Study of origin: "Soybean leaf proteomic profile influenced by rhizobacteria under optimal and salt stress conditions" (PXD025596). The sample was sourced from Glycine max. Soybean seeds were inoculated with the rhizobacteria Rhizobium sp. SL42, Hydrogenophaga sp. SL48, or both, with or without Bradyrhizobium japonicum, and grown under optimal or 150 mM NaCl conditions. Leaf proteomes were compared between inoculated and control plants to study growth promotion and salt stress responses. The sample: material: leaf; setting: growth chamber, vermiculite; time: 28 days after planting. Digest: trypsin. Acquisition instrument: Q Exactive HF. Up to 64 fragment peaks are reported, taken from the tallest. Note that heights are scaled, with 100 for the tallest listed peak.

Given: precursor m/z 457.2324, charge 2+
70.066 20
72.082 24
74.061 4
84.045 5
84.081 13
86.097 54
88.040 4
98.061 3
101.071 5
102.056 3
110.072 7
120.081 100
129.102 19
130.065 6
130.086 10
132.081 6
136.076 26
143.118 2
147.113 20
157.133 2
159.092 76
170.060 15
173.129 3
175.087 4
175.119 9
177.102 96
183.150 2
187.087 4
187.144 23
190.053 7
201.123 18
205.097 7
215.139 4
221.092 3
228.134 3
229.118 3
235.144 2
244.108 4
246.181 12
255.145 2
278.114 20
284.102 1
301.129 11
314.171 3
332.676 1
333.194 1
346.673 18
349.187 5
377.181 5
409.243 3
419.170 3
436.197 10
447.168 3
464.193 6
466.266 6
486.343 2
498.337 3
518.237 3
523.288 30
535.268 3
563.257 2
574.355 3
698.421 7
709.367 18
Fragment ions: 147.113 y1 +K | 246.181 y2 +V | 409.243 y3 +Y | 466.266 y4 +G | 523.288 y5 +G | 709.367 y6 +W | 205.097 b2 +GF | 129.102 y1-H2O | 130.086 y1-NH3 | 346.673 y6-NH3^2 | 187.087 b2-H2O | 177.102 a2 | 221.092 int. GY | 244.108 int. WG | 278.114 int. GGY | 301.129 int. WGG | 377.181 int. GGYV | 464.193 int. WGGY | 72.082 Imm-V | 84.081 Imm-K-NH3 | 120.081 Imm-F | 136.076 Imm-Y | 159.092 Imm-W
Matches: {"GFWGGYVK": "high"}
Modifications: none
Chemical formula: C46H60N10O10
Intensity explained: 67%
Cleavages seen: 6 of 7